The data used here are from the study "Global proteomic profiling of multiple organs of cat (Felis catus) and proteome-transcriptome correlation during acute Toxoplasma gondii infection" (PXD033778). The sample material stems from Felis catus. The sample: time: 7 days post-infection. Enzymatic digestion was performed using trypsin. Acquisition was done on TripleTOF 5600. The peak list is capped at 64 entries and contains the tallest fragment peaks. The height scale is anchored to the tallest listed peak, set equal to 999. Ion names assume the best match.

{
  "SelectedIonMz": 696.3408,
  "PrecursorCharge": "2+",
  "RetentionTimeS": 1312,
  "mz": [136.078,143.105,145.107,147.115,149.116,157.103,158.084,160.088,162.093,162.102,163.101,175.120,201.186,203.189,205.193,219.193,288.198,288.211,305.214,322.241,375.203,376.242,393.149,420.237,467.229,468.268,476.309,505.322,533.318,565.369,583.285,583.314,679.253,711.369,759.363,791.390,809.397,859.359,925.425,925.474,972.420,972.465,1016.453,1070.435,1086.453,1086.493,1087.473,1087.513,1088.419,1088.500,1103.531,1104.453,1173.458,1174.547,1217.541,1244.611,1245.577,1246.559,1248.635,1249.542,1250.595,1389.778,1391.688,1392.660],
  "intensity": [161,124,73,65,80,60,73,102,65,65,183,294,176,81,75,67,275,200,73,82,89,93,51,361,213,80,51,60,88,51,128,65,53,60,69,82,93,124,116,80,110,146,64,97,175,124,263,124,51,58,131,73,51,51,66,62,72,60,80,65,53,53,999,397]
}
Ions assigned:
  175.120 y1+ +R
  467.229 y3+ +YE
  859.359 y7+
  420.237 b1+ +[iTRAQ8plex]-D
  533.318 b2+ +I
  925.474 b6+
  1088.500 b7+ +Y
  1217.541 b8+ +E
  505.322 a2+
  136.078 Imm-Y
  305.214 cleaved tag
Matches:
  [iTRAQ8plex]-DIYGGDYER, probable
PTMs: an iTRAQ 8-plex tag on the N-terminus; Chemical formula: C54[13C]7H90N15[15N]O21; Monoisotopic mass: 1390.6672 Da; Mass error: -0.1 ppm; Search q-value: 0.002; Neutral mass: 1390.667 Da